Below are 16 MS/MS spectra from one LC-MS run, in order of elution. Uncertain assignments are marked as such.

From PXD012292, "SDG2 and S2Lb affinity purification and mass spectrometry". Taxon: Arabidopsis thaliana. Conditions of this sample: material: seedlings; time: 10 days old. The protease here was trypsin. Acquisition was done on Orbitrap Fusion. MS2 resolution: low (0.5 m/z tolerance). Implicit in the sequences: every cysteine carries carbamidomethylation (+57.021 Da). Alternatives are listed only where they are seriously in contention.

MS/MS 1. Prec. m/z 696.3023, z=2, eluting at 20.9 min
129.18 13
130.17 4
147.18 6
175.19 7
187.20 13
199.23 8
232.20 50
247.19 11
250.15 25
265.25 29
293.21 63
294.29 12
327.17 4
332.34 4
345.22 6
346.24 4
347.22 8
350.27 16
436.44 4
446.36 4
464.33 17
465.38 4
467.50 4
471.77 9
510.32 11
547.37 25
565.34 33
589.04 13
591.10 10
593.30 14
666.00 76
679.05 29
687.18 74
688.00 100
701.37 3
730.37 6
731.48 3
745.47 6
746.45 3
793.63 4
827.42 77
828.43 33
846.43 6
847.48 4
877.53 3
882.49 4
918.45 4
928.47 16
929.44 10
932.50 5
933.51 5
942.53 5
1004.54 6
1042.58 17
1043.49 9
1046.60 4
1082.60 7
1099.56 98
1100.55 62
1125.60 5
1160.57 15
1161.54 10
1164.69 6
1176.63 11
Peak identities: 175.19: y1 +R; 232.20: y2 +G; 347.22: y3 +D; 510.32: y4 +Y; 730.37: y6 +GY; 827.42: y7 +P; 928.47: y8 +T; 1042.58: y9 +N; 1099.56: y10 +G; 293.21: b2 +[Delta:H(2)C(2)]-EH; 350.27: b3 +G; 464.33: b4 +N; 565.34: b5 +T; 882.49: b8 +PGY; 1160.57: b10 +YD; 1082.60: y10-NH3; 332.34: b3-H2O; 446.36: b4-H2O; 547.37: b5-H2O; 701.37: b7-H2O; 265.25: a2; 687.18: p-H2O^2; 465.38: b4 M+1; 731.48: y6 M+1; 828.43: y7 M+1; 929.44: y8 M+1; 1043.49: y9 M+1; 1100.55: y10 M+1; 1161.54: b10 M+1
First choice: [Delta:H(2)C(2)]-EHGNTPGYYDGR 0.65

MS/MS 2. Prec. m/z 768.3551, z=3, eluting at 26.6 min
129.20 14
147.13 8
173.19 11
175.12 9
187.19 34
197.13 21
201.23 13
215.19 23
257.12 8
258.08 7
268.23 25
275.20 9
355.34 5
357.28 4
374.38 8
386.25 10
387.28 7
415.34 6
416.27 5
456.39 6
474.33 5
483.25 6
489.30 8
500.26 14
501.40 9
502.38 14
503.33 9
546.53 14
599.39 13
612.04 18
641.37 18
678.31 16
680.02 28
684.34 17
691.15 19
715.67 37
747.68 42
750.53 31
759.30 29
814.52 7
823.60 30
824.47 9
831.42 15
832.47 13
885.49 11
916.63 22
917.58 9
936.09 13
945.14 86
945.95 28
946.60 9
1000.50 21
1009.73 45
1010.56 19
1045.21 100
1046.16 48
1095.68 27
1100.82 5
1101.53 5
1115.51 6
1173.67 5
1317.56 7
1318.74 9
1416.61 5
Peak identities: 147.13: y1 +K; 275.20: y2 +K; 374.38: y3 +V; 489.30: y4 +D; 885.49: y8; 1000.50: y9 +D; 1115.51: y10 +D; 1317.56: y11 +W[Oxidation]; 1416.61: y12 +V; 823.60: y15^2 +TGA; 916.63: y17^2 +GE; 945.14: y18^2 +G; 1009.73: y19^2 +E; 1045.21: y20^2 +A; 1095.68: y21^2 +T; 215.19: b2 +LT; 415.34: b4 +AE; 759.30: b8; 129.20: y1-H2O; 257.12: y2-H2O; 357.28: y3-NH3; 814.52: y15-H2O^2; 936.09: y18-H2O^2; 197.13: b2-H2O; 268.23: b3-H2O; 187.19: a2
First choice: LTAEGGETGAVW[Oxidation]DDGSHDDVKK 0.90

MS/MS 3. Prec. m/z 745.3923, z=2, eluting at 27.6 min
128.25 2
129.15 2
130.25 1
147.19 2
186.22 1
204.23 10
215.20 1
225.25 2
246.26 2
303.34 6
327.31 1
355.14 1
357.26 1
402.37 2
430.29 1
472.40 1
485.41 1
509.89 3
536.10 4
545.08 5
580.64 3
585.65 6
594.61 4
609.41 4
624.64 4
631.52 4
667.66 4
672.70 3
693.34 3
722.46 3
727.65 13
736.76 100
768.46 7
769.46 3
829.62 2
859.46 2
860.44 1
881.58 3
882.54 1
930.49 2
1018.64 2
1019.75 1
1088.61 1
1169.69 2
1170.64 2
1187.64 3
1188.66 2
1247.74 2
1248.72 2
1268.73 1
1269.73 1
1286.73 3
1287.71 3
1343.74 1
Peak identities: 147.19: y1 +K; 204.23: y2 +G; 303.34: y3 +V; 402.37: y4 +V; 631.52: y7 +AGT; 768.46: y8 +H; 881.58: y9 +I; 1018.64: y10 +H; 509.89: y10^2; 624.64: y13^2 +GGD; 357.26: b4; 609.41: b6 +DH; 722.46: b7 +I; 859.46: b8 +H; 930.49: b9 +A; 1088.61: b11 +GT; 1187.64: b12 +V; 1286.73: b13 +V; 1343.74: b14 +G; 129.15: y1-H2O; 225.25: b2-H2O; 1169.69: b12-H2O; 1268.73: b13-H2O; 736.76: p-H2O^2; 769.46: y8 M+1; 860.44: b8 M+1; 882.54: y9 M+1; 1019.75: y10 M+1; 1170.64: b12-H2O M+1; 1188.66: b12 M+1; 1287.71: b13 M+1
First choice: [Acetyl]-LSGGDHIHAGTVVGK 0.85

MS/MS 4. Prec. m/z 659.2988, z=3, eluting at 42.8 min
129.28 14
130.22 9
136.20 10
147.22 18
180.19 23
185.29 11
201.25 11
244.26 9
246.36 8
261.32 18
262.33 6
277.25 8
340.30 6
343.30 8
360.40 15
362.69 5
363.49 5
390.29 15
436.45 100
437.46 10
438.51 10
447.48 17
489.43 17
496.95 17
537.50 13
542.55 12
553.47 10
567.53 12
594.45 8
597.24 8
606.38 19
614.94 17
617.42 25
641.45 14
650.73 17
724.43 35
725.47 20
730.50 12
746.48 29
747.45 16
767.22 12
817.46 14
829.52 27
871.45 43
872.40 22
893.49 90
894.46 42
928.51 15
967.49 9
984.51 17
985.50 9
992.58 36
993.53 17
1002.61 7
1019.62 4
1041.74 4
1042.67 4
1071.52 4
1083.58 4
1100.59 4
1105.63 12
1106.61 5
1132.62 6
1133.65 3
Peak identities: 147.22: y1 +K; 246.36: y2 +V; 360.40: y3 +N; 489.43: y4 +E; 617.42: y5 +Q; 746.48: y6 +E; 893.49: y7 +M[Oxidation]; 447.48: y7^2; 992.58: y8 +V; 496.95: y8^2; 1105.63: y9 +L; 553.47: y9^2; 277.25: b2 +LM[Dioxidation]; 871.45: b7; 436.45: b7^2; 984.51: b8 +L; 1083.58: b9 +V; 542.55: b9^2; 129.28: y1-H2O; 343.30: y3-NH3; 967.49: b8-NH3; 136.20: Y immonium; 747.45: y6 M+1; 872.40: b7 M+1; 894.46: y7 M+1; 985.50: b8 M+1; 993.53: y8 M+1; 1106.61: y9 M+1
First choice: LM[Dioxidation]EYGNMLVM[Oxidation]EQENVK 0.60 or LMEYGNM[Dioxidation]LVM[Oxidation]EQENVK 0.25
Too few site-determining ions to place the modification firmly.

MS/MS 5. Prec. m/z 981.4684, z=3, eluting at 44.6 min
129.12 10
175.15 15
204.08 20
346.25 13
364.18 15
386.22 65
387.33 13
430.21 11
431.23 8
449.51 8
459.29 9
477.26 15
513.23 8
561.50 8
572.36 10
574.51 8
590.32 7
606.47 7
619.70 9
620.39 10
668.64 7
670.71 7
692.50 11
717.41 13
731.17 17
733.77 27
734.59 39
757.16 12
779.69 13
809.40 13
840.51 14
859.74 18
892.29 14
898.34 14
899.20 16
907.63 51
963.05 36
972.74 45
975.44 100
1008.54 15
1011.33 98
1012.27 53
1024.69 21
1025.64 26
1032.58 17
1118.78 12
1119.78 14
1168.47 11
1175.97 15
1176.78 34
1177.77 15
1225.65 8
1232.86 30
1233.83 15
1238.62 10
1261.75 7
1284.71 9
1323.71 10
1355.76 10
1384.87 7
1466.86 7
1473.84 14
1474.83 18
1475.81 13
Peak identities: 175.15: y1 +R; 692.50: y6; 1032.58: y9 +PNE; 1323.71: y12 +GAY; 731.17: y13^2 +H; 898.34: y16^2 +PTH; 1011.33: y18^2 +PK; 1232.86: y22^2; 364.18: b3 +ESF; 477.26: b4 +L; 590.32: b5 +L; 809.40: b14^2; 346.25: b3-H2O; 459.29: b4-H2O; 572.36: b5-H2O; 1225.65: b11-NH3; 1175.97: y21^2 or b21^2
First choice: ESFLLNTDPKPTHHGAYPNETFGPDR via the M+2 peak 0.85 or ESFLLN[Deamidated]TDPKPTHHGAYPNETFGPDR via the M+1 peak 0.10
The 1 Da shift has two readings: isotope or deamidation.

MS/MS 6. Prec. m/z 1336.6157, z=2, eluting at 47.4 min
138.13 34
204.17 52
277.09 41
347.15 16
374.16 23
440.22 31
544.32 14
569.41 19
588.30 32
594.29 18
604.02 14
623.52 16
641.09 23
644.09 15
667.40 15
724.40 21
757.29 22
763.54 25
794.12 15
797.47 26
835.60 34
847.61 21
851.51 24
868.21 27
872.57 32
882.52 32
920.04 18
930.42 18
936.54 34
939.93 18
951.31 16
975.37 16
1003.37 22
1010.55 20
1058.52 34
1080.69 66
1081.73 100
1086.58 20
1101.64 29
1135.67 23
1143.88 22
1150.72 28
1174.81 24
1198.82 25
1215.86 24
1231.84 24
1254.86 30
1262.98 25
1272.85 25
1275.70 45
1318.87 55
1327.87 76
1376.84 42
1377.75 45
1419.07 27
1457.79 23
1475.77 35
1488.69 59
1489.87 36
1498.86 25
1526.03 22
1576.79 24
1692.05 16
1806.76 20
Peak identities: 623.52: y5; 724.40: y6 +T; 882.52: y8 +GT; 1275.70: y11 +TEY; 1376.84: y12 +T; 1475.77: y13 +V; 277.09: b2 +FE; 440.22: b3 +Y; 667.40: b5 +VQ; 1457.79: y13-H2O; 951.31: b8-NH3; 1262.98: y22^2 or b22^2; 1377.75: y12 M+1
First choice: FEYVQEDGEVVTTEYGTTNQHPK via the M+1 peak 0.98

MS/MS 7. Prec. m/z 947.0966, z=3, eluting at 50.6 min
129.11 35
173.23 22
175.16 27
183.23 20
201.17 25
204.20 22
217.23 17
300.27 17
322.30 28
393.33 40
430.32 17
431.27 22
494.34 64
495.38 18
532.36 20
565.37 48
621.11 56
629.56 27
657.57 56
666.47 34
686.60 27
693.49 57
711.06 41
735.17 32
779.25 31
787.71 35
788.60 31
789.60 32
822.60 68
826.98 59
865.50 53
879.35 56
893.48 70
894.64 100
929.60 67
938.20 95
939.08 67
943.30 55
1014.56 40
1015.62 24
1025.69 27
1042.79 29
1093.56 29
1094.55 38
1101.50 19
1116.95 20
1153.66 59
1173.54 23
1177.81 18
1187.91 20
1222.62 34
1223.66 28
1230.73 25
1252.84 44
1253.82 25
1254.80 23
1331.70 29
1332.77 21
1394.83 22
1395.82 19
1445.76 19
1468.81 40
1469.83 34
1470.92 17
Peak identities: 175.16: y1 +R; 322.30: y2 +M[Oxidation]; 393.33: y3 +A; 494.34: y4 +T; 565.37: y5 +A; 693.49: y6 +Q; 822.60: y7 +E; 893.48: y8 +A; 1093.56: y10 +EA; 1222.62: y11 +E; 1394.83: y13 +TA; 129.11: b2^2 +KQ; 1014.56: b10; 1101.50: b11 +S; 1230.73: b12 +E; 1331.70: b13 +T; 666.47: b13^2; 938.20: b18^2; 657.57: b13-H2O^2 or b7; 495.38: y4 M+1; 1015.62: b10 M+1; 1395.82: y13 M+1
First choice: KQGGDGNEEVSETITAEEAAEQATAM[Oxidation]R via the M+1 peak 0.99

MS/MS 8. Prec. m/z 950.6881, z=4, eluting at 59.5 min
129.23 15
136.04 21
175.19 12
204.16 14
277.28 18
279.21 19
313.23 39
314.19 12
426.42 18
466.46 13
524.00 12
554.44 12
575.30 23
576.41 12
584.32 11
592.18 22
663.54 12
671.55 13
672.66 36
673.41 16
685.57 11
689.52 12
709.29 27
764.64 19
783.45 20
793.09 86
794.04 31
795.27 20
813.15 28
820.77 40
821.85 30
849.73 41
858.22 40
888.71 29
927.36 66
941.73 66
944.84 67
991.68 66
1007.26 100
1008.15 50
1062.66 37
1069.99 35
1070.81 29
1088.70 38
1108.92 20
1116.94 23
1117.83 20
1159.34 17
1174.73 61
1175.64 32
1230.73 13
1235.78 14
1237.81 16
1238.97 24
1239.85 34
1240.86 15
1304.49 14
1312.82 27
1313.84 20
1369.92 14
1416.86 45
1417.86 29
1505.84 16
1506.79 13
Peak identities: 554.44: y4; 584.32: y11^2; 685.57: y13^2 +DS; 764.64: y15^2 +AS; 793.09: y16^2 +G; 849.73: y17^2 +L; 1007.26: y20^2 +GEE; 1088.70: y21^2 +Y; 1116.94: y22^2 +G; 1174.73: y23^2 +N[Deamidated]; 1238.97: y24^2 +E; 1312.82: y25^2 +M[Oxidation]; 1069.99: y30^3; 204.16: b3^2 +DKY; 592.18: b5 +AN; 689.52: b6 +P; 466.46: b8^2 +EI; 1062.66: b9 +M; 129.23: y1-H2O; 575.30: b5-NH3; 136.04: Y immonium
First choice: DKYANPEIMIM[Oxidation]EN[Deamidated]GYGEELGASDSVAVGTADHNRK via the M+1 peak 0.90

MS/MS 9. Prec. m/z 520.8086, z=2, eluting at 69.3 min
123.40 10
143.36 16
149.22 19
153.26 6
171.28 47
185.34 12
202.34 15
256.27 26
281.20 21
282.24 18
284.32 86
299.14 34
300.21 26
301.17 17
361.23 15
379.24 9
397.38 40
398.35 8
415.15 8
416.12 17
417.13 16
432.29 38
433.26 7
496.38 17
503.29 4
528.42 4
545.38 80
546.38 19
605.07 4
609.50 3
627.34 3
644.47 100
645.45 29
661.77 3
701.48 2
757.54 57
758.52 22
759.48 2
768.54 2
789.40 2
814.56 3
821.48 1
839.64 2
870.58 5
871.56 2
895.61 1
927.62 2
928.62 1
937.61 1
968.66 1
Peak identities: 361.23: y3 +EGR; 432.29: y4 +A; 545.38: y5 +L; 644.47: y6 +V; 757.54: y7 +I; 870.58: y8 +I; 171.28: b2 +[Acetyl]-AG; 284.32: b3 +I; 397.38: b4 +I; 496.38: b5 +V; 609.50: b6 +L; 415.15: y4-NH3; 528.42: y5-NH3; 627.34: y6-NH3; 153.26: b2-H2O; 256.27: a3; 379.24: b4-H2O or y7^2; 398.35: b4 M+1; 433.26: y4 M+1; 546.38: y5 M+1; 645.45: y6 M+1; 758.52: y7 M+1; 871.56: y8 M+1
First choice: [Acetyl]-AGIIVLAEGR 0.90

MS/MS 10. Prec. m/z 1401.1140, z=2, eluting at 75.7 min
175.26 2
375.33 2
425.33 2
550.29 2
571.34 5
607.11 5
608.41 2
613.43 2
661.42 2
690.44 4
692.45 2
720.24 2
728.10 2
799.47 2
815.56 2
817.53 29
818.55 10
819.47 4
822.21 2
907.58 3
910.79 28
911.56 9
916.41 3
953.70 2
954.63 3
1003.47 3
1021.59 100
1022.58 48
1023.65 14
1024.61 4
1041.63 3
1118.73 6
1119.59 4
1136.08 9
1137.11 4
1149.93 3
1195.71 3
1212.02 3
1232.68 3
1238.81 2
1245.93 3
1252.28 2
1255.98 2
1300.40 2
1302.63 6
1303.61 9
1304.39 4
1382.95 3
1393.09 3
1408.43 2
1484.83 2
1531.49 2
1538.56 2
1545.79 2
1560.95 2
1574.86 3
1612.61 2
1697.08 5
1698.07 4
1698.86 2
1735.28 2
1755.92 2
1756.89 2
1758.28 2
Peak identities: 175.26: y1 +R; 550.29: y4 +NTC; 607.11: y5 +G; 817.53: y7 +PL; 916.41: y8 +V; 1003.47: y9 +S; 1118.73: y10 +D; 1302.63: y12 +AI; 1545.79: y14 +QD; 1041.63: a10; 818.55: y7 M+1; 1119.59: y10 M+1
First choice: VSQDGSGDYCSVQDAIDSVPLGNTCR via the M+1 peak 0.90

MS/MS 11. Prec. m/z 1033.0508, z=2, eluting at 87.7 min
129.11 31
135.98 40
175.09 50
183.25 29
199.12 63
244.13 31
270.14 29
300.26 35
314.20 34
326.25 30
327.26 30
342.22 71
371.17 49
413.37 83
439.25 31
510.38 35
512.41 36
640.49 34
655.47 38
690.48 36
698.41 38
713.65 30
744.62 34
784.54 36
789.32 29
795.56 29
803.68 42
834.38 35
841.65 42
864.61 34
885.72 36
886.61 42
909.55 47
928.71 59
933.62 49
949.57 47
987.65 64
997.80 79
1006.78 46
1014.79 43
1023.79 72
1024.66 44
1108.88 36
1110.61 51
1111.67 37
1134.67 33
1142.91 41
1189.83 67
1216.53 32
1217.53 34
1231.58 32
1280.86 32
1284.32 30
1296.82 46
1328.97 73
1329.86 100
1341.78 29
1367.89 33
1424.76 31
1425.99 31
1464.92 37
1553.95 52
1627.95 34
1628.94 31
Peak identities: 997.80: y10; 1110.61: y11 +L; 1280.86: y13 +GI; 1367.89: y14 +S; 1424.76: y15 +G; 933.62: y20^2; 199.12: b2 +VV; 413.37: b4 +VD; 512.41: b5 +V; 640.49: b7 +GA; 784.54: b9 +GS; 841.65: b10 +G; 270.14: a3; 1023.79: p-H2O^2; 1111.67: y11 M+1
First choice: VVVDVGAGSGILSM[Oxidation]FAAQAGAK via the M+1 peak 0.75

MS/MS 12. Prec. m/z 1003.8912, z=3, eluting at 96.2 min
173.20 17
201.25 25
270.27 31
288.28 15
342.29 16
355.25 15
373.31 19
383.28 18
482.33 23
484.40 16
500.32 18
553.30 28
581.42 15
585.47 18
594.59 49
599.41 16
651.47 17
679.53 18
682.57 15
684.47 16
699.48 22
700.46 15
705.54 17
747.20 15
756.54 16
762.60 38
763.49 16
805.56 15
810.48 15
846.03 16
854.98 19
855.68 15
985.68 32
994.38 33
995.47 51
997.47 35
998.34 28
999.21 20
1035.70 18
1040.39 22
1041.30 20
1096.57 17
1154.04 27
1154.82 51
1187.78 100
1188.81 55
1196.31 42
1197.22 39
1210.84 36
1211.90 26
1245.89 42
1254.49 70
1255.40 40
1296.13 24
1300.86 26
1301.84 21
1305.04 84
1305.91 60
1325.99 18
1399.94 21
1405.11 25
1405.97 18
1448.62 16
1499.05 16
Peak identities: 705.54: y7; 762.60: y8 +G; 1187.78: y12; 594.59: y12^2; 1300.86: y13 +L; 1399.94: y14 +V; 1499.05: y15 +V; 1040.39: y20^2; 1096.57: y21^2 +L; 1154.04: y22^2 +D; 1210.84: y23^2 +L; 1254.49: y24^2 +S; 1305.04: y25^2 +T; 1405.11: y27^2 +SL; 1448.62: y28^2 +S; 201.25: b2 +LS; 288.28: b3 +S; 699.48: b13^2; 805.56: b15^2 +IV; 854.98: b16^2 +V; 270.27: b3-H2O; 383.28: b4-H2O; 484.40: b5-H2O; 684.47: b7-H2O; 747.20: b14-H2O^2; 846.03: b16-H2O^2; 173.20: a2; 763.49: y8 M+1; 1188.81: y12 M+1; 1301.84: y13 M+1
First choice: LSSLTSLDLSENHIVVLPNTIGGLSSLTK via the M+1 peak 0.99

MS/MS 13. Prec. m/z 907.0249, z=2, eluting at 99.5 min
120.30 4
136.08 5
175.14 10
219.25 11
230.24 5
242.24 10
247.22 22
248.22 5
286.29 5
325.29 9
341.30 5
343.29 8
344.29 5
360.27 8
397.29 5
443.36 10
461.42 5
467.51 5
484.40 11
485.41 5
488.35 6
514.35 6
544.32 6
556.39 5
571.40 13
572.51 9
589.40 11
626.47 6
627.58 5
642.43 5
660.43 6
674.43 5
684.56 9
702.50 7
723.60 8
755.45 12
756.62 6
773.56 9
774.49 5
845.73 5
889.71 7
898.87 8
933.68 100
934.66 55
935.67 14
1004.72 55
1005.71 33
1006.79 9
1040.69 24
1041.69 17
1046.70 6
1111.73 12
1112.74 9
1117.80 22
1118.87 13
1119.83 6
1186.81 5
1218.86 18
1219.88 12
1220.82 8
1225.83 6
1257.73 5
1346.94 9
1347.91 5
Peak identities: 175.14: y1 +R; 484.40: y4 +PIV; 1040.69: y9; 1111.73: y10 +A; 556.39: y10^2; 247.22: b2 +FV; 360.27: b3 +I; 488.35: b4 +Q; 589.40: b5 +T; 702.50: b6 +L; 773.56: b7 +A; 343.29: b3-NH3; 571.40: b5-H2O; 684.56: b6-H2O; 755.45: b7-H2O; 219.25: a2; 674.43: a6; 774.49: b7 M+1; 1041.69: y9 M+1; 1112.74: y10 M+1
First choice: FVIQTLAP[Oxidation]LGCLPIVR 0.70

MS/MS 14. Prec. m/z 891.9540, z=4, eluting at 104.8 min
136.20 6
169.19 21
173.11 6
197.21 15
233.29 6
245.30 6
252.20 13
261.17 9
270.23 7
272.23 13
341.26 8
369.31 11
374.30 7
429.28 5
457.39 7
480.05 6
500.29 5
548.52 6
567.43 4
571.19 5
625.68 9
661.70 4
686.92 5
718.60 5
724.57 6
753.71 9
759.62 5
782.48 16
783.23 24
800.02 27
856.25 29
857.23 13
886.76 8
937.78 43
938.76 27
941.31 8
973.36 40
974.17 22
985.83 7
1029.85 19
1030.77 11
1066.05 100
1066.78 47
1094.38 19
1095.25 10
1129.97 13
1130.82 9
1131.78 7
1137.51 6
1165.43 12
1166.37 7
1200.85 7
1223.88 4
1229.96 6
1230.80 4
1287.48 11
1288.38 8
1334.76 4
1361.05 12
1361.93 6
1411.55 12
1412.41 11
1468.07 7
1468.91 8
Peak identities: 480.05: y8^2; 548.52: y9^2 +H; 718.60: y12^2 +QVL; 782.48: y14^2 +GA; 856.25: y15^2 +F; 937.78: y16^2 +Y; 625.68: y16^3; 973.36: y17^2 +A; 1029.85: y18^2 +L; 686.92: y18^3; 1094.38: y19^2 +E; 1129.97: y20^2 +A; 1165.43: y21^2 +A; 1229.96: y22^2 +E; 1361.05: y24^2 +FD; 1411.55: y25^2 +T; 1468.07: y26^2 +L; 173.11: b2 +AT; 270.23: b3 +P; 369.31: b4 +V; 252.20: b3-H2O; 341.26: a4; 941.31: y25^3 or y8-NH3; 1287.48: y23^2 or b12-H2O; 136.20: Y immonium
First choice: ATPVPYLTFDEAAELAYFGAQVLHPQSM[Oxidation]RPAR via the M+2 peak 0.65 or ATPVPYLTFDEAAELAYFGAQVLHPQSMRP[Oxidation]AR via the M+2 peak 0.15 or ATPVPYLTFDEAAELAYFGAQ[Deamidated]VLHPQSM[Oxidation]RPAR via the M+1 peak 0.10 or ATPVPYLTFDEAAELAYFGAQVLHP[Oxidation]QSMRPAR via the M+2 peak 0.05

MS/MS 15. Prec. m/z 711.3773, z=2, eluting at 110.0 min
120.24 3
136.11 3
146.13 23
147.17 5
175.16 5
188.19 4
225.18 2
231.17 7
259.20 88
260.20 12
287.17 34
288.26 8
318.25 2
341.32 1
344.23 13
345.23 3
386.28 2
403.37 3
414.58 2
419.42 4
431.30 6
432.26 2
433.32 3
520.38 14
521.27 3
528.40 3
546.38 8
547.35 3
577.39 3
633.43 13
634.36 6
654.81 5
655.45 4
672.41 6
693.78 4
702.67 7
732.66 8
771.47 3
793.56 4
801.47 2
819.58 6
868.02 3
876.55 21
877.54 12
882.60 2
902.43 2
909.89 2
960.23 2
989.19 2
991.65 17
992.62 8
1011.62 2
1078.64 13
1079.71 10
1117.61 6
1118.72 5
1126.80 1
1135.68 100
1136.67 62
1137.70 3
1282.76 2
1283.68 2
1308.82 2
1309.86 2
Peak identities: 175.16: y1 +R; 288.26: y2 +L; 419.42: y3 +M; 520.38: y4 +T; 633.43: y5 +I; 732.66: y6 +V; 819.58: y7 +S; 876.55: y8 +G; 991.65: y9 +D; 1078.64: y10 +S; 1135.68: y11 +G; 1282.76: y12 +F; 287.17: b2 +[Delta:H(2)C(2)]-IF; 344.23: b3 +G; 431.30: b4 +S; 546.38: b5 +D; 801.47: y7-H2O; 528.40: b5-H2O; 672.41: b7-H2O; 771.47: b8-H2O; 259.20: a2; 403.37: a4; 120.24: F immonium; 432.26: b4 M+1; 521.27: y4 M+1; 547.35: b5 M+1; 634.36: y5 M+1; 877.54: y8 M+1; 992.62: y9 M+1; 1079.71: y10 M+1; 1136.67: y11 M+1; 1283.68: y12 M+1
First choice: [Delta:H(2)C(2)]-IFGSDGSVITMLR 0.55

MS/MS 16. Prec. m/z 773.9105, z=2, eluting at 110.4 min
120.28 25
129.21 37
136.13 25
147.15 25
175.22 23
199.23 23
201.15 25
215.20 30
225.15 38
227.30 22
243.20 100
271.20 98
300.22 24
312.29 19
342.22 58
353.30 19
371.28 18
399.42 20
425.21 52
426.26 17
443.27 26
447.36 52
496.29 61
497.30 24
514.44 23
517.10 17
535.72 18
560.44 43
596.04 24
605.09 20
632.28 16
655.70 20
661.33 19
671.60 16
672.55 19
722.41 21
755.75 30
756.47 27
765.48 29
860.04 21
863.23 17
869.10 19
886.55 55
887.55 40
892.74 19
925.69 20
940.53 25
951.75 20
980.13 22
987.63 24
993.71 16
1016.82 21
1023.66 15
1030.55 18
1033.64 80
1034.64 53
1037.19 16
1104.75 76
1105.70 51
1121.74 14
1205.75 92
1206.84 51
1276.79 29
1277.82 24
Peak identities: 147.15: y1 +K; 447.36: y4 +GNE; 560.44: y5 +L; 886.55: y8 +LNV; 1033.64: y9 +F; 1104.75: y10 +A; 1205.75: y11 +T; 1276.79: y12 +A; 271.20: b2 +[Acetyl]-DL; 342.22: b3 +A; 443.27: b4 +T; 514.44: b5 +A; 661.33: b6 +F; 987.63: b9 +LNV; 129.21: y1-H2O; 425.21: b4-H2O; 496.29: b5-H2O; 243.20: a2; 756.47: b7-H2O or y7-NH3; 120.28: F immonium; 426.26: b4-H2O M+1; 497.30: b5-H2O M+1; 887.55: y8 M+1; 1034.64: y9 M+1; 1105.70: y10 M+1; 1206.84: y11 M+1; 1277.82: y12 M+1
First choice: [Acetyl]-DLATAFLNVLGNEK 0.80